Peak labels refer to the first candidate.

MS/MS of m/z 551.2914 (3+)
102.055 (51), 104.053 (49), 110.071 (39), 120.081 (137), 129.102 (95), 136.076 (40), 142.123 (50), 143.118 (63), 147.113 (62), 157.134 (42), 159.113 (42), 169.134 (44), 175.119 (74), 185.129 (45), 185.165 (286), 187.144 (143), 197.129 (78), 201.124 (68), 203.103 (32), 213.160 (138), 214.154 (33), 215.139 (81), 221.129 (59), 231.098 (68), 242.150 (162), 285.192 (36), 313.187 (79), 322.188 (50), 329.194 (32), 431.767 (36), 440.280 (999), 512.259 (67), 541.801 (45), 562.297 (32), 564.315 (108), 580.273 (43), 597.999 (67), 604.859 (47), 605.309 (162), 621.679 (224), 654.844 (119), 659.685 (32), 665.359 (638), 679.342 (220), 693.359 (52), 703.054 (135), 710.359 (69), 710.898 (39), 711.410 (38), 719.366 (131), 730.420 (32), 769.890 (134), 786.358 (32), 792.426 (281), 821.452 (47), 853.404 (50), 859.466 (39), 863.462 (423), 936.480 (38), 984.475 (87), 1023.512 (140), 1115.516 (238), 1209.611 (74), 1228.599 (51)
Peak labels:
175.12 y1 +R
322.19 y2 +F
580.27 y4 +EE
693.36 y5 +L
821.45 y6 +K
936.48 y7 +D
1023.51 y8 +S
512.26 y8^2
1209.61 y10 +SV
605.31 y10^2
654.84 y11^2 +V
719.37 y12^2 +E
769.89 y13^2 +T
215.14 b2 +LT
710.36 y12-H2O^2
197.13 b2-H2O
187.14 a2
102.06 imm. E
120.08 imm. F
Top hit: LTEVSVSDKLEEFR
Probability correct: 0.99
PTMs: none; Explained intensity: 24%; Cleavages seen: 11 of 13; Precursor neutral mass: 1650.852 Da; Stretches of unproven order: S5-V6

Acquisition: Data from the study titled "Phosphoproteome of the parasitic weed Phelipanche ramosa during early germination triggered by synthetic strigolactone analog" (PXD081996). The study examines protein phosphorylation changes in conditioned seeds of the root parasitic weed branched broomrape during early germination induced by the synthetic strigolactone analog rac-GR24. Conditioned seeds were treated with GR24 or water for 30 min and 6 h, and peptides before and after phosphopeptide enrichment were profiled. Only one run is deposited here. Experimental condition: organism: Phelipanche ramosa; material: seeds. Proteolysis: trypsin. Data were collected with HCD fragmentation on Orbitrap Exploris 240.